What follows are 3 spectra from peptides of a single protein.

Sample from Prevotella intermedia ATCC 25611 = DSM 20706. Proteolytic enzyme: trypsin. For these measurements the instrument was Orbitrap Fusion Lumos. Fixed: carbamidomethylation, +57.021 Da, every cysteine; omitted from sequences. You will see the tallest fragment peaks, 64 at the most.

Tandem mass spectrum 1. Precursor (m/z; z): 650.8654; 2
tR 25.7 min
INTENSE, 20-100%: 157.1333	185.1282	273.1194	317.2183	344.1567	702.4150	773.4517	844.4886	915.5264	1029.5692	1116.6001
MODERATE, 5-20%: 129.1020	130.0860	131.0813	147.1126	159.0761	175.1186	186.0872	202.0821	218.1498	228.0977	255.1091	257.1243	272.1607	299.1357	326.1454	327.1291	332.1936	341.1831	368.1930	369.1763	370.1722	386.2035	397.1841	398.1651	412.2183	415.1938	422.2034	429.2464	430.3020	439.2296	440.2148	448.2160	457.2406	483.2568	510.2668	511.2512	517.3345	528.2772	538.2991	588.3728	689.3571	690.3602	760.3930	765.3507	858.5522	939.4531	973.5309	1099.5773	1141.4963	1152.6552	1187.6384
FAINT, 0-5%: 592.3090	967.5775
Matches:
  IASNAAANASIVAK	99%
Ion assignments: 129.10 (y1-H2O) | 130.09 (y1-NH3) | 131.08 (int AS-CO) | 147.11 (y1) | 157.13 (a2) | 159.08 (int AS) | 185.13 (b2) | 186.09 (int NA) | 202.08 (int SN) | 218.15 (y2) | 255.11 (int ASN-H2O) | 257.12 (int NAA) | 272.16 (b3) | 273.12 (int ASN) | 317.22 (y3) | 344.16 (int ASNA) | 368.19 (b4-H2O) | 369.18 (b4-NH3) | 386.20 (b4) | 429.25 (a5) | 430.30 (y4) | 439.23 (b5-H2O) | 440.21 (b5-NH3) | 457.24 (b5) | 510.27 (b6-H2O) | 511.25 (b6-NH3) | 517.33 (y5) | 528.28 (b6) | 588.37 (y6) | 702.42 (y7) | 773.45 (y8) | 844.49 (y9) | 915.53 (y10) | 1029.57 (y11) | 1099.58 (y12-NH3) | 1116.60 (y12) | 1187.64 (y13)

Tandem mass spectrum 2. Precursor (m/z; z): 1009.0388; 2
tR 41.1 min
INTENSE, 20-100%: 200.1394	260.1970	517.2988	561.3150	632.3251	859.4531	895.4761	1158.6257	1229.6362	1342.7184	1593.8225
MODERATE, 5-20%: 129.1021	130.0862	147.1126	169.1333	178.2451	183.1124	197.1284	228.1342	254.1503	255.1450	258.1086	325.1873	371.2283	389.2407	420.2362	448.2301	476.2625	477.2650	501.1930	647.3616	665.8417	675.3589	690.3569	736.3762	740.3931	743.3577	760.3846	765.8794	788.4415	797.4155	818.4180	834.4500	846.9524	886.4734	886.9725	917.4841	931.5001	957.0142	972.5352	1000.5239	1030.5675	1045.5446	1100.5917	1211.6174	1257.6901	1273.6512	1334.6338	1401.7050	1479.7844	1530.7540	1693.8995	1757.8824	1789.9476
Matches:
  NLPVGGHLEQIVQDGAEIK	99%
Ion assignments: 129.10 (y1-H2O) | 130.09 (y1-NH3) | 147.11 (y1) | 169.13 (int PV-CO) | 197.13 (int PV) | 200.14 (a2) | 228.13 (b2) | 254.15 (int PVG) | 258.11 (int EQ) | 260.20 (y2) | 325.19 (b3) | 371.23 (y3-H2O) | 389.24 (y3) | 448.23 (int PVGGH) | 517.30 (y5) | 561.32 (int PVGGHL) | 632.33 (y6) | 647.36 (a7) | 675.36 (b7) | 740.39 (y13++) | 743.36 (y7-NH3) | 760.38 (y7) | 788.44 (b8) | 797.42 (y15++) | 846.95 (y16++) | 859.45 (y8) | 886.47 (y17-H2O++) | 886.97 (y17-H2O++ 13C) | 895.48 (y17++) | 917.48 (b9) | 972.54 (y9) | 1000.52 (p-NH3++) | 1045.54 (b10) | 1100.59 (y10) | 1158.63 (b11) | 1211.62 (y11-H2O) | 1229.64 (y11) | 1257.69 (b12) | 1342.72 (y12) | 1479.78 (y13) | 1593.82 (y15) | 1757.88 (b17) | 1789.95 (y17)

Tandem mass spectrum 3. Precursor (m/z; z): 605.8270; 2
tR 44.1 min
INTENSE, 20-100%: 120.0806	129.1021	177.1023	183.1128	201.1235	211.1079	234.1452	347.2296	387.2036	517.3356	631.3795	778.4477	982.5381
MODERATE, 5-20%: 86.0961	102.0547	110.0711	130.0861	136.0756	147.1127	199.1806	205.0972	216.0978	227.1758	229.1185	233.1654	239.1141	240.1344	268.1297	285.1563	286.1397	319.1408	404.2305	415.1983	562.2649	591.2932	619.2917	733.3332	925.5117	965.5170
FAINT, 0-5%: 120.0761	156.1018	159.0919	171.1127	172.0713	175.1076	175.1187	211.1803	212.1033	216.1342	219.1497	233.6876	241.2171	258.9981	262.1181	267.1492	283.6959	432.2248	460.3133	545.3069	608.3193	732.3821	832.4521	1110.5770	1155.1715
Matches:
  EVGFFNGIISK	99%
Ion assignments: 86.10 (immonium L/I) | 102.05 (a1) | 120.08 (immonium F) | 129.10 (y1-H2O) | 130.09 (y1-NH3) | 147.11 (y1) | 171.11 (int GI) | 172.07 (int NG) | 177.10 (int GF-CO) | 199.18 (int II-CO) | 201.12 (a2) | 205.10 (int GF) | 211.11 (b2-H2O) | 216.13 (y2-H2O) | 227.18 (int II) | 229.12 (b2) | 234.15 (y2) | 262.12 (int FN) | 268.13 (b3-H2O) | 285.16 (int NGI) | 286.14 (b3) | 319.14 (int FNG) | 347.23 (y3) | 415.20 (b4-H2O) | 432.22 (int FNGI) | 460.31 (y4) | 517.34 (y5) | 562.26 (b5-H2O) | 631.38 (y6) | 733.33 (b7-H2O) | 778.45 (y7) | 925.51 (y8) | 965.52 (y9-NH3) | 982.54 (y9)

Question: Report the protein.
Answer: DNA-directed RNA polymerase subunit beta' (rpoC, A0A2G9IHY2).

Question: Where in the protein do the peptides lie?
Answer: EVGFFNGIISK (604-614), IASNAAANASIVAK (951-964), NLPVGGHLEQIVQDGAEIK (1114-1132).

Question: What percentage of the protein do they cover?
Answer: Residues covered: 44; residues in the protein: 1454; coverage: 3%.